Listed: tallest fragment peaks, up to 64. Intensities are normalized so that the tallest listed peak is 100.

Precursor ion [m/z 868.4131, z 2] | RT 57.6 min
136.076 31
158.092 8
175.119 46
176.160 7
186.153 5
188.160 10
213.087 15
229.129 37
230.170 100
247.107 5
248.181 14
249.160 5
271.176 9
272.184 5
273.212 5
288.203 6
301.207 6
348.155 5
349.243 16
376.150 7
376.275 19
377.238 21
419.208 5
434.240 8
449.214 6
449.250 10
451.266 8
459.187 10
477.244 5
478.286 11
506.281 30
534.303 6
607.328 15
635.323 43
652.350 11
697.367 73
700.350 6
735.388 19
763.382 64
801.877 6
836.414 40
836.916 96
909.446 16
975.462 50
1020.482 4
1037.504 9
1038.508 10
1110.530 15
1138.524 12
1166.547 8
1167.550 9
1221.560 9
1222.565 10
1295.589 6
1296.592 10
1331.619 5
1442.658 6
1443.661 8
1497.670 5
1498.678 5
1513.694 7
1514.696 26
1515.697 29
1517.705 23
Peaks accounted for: y1+ 175.12, y2+ 288.20, y3+ 451.27, b1+ 377.24, b2+ 506.28, b3+ 635.32, b4+ 763.38, b6+ 975.46, b7+ 1138.52, y1-NH3+ 158.09, y2-NH3+ 271.18, y3-NH3+ 434.24, y4-CH4SO+ 534.30, y5-CH4SO+ 697.37, y7-CH4SO+ 909.45, y8-CH4SO+ 1037.50, y9-CH4SO+ 1166.55, y10-CH4SO+ 1295.59, b8-CH4SO+ 1221.56, a1+ 349.24, a2+ 478.29, a3+ 607.33, a4+ 735.39, a7+ 1110.53, prec-CH4SO++ 836.41, int. PDY 376.15, imm Y 136.08, cleaved tag 230.17, y8-CH4SO+ isotope 1038.51, y9-CH4SO+ isotope 1167.55, b8-CH4SO+ isotope 1222.57, y10-CH4SO+ isotope 1296.59
Proposed peptide: [TMT6plex]-FEEQPDYM[Oxidation]YLR - 99%
Formula: C76[13C]4H115N16[15N]O24S
Theoretical neutral mass: 1734.8126 Da
Explained intensity: 64%
Species: Drosophila melanogaster
Precursor neutral mass: 1734.812 Da
Residues the ladder does not order: P5-D6

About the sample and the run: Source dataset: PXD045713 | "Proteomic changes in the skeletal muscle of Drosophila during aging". The sample was sourced from Drosophila melanogaster. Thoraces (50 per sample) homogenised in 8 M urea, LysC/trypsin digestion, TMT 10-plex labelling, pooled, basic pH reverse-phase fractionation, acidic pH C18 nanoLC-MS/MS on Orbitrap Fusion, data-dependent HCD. The sample: run type: fraction series; strain: w1118; material: thorax (skeletal muscle), male; mixed conditions: age 1 week and 8 weeks; fraction: 11. Peptides were produced with trypsin as the protease. Run on Orbitrap Fusion, fragmented with HCD.